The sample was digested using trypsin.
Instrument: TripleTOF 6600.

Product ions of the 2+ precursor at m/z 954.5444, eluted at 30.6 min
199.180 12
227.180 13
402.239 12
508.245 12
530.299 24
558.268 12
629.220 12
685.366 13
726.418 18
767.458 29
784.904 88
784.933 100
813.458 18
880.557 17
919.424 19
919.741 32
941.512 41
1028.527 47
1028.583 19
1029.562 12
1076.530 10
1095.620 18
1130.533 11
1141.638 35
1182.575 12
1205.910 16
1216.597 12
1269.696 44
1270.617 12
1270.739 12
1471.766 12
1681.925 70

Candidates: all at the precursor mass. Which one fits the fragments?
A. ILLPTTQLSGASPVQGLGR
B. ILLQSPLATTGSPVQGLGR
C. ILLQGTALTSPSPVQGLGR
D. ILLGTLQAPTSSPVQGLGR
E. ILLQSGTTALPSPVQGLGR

A. The b and y ion matches total 14 for A, 8 for B, 8 for C, 8 for D and 8 for E.

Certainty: confident
Matched peaks:
199.180  a_2
227.180  b_2
402.239  y_4
530.299  y_5
726.418  y_7
767.458  b_7
784.933  y_16²⁺
813.458  y_8
880.557  b_8
941.512  y_10
1095.620  b_11
1141.638  y_12
1269.696  y_13
1471.766  y_15
1681.925  y_17